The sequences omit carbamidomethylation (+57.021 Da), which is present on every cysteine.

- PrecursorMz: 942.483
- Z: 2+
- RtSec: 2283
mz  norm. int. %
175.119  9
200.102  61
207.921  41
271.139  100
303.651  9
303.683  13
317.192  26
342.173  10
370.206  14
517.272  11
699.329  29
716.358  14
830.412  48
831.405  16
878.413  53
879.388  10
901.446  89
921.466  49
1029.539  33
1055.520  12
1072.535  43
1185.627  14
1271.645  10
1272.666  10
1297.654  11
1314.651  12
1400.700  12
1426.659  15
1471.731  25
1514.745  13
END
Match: AQAVAEEIK[Carbamyl]ANAQAEAAR (prob. 90%)
Mods: carbamylation on K9; Theoretical neutral mass: 1882.9497 Da; Matched intensity: 62%; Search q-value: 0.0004; Neutral mass: 1882.951 Da; Stretches of unproven order: A1-Q2, A5-E6, A12-Q13, A14-E15
Peak assignments:
- 175.119: y1
- 200.102: b2
- 271.139: b3
- 317.192: y3
- 370.206: b4
- 517.272: y5
- 699.329: b7
- 716.358: y7
- 830.412: y8
- 901.446: y9
- 1055.520: y10-NH3
- 1072.535: y10
- 1185.627: y11
- 1297.654: y12-NH3
- 1314.651: y12
- 1514.745: y14

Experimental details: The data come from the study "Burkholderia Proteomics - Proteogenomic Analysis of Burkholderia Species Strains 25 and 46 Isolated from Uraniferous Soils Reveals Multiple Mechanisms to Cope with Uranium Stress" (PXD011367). The sample was sourced from Burkholderia sp. H5.7(2011). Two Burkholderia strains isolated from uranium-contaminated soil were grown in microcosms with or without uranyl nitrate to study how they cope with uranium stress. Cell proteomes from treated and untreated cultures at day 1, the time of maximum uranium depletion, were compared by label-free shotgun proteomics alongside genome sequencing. Sample details: strain: SRS-46; genome: SAMN08567954; material: cells; treatment: untreated (no uranium); dose: 0 µM uranium; time: 1 day; medium: 4 M medium with 0.04% yeast extract. Cleavage enzyme: trypsin. Which instrument? Q Exactive.